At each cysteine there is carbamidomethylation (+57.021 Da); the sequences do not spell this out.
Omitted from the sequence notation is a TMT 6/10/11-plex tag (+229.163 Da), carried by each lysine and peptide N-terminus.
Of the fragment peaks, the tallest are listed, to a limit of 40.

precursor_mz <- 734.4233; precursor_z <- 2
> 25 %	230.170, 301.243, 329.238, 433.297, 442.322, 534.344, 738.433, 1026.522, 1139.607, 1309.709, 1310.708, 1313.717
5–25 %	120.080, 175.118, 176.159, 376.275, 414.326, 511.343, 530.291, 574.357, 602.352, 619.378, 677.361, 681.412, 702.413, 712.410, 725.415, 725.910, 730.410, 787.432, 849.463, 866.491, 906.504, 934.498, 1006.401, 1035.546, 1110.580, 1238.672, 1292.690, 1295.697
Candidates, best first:
* VICQGFTGK [0.99]
Mass error: -0.0 ppm; Explained intensity: 73%; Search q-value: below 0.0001; Species: Felis catus; Neutral mass: 1466.832 Da; Order taken from the database: none
Assigned peaks: 376.275: y1; 433.297: y2; 534.344: y3; 681.412: y4; 738.433: y5; 866.491: y6; 1026.522: y7; 1139.607: y8; 329.238: b1; 442.322: b2; 602.352: b3; 730.410: b4; 787.432: b5; 934.498: b6; 1035.546: b7; 849.463: y6-NH3; 301.243: a1; 414.326: a2; 574.357: a3; 702.413: a4; 906.504: a6; 725.415: parent-H2O(2+); 725.910: parent-NH3(2+); 120.080: imm(F); 230.170: whole tag

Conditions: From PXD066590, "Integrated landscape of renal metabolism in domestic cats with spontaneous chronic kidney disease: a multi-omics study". Organism: Felis catus. Experimental condition: material: kidney cortex. Enzymatic digestion was performed using trypsin. Instrument: Orbitrap Fusion Lumos.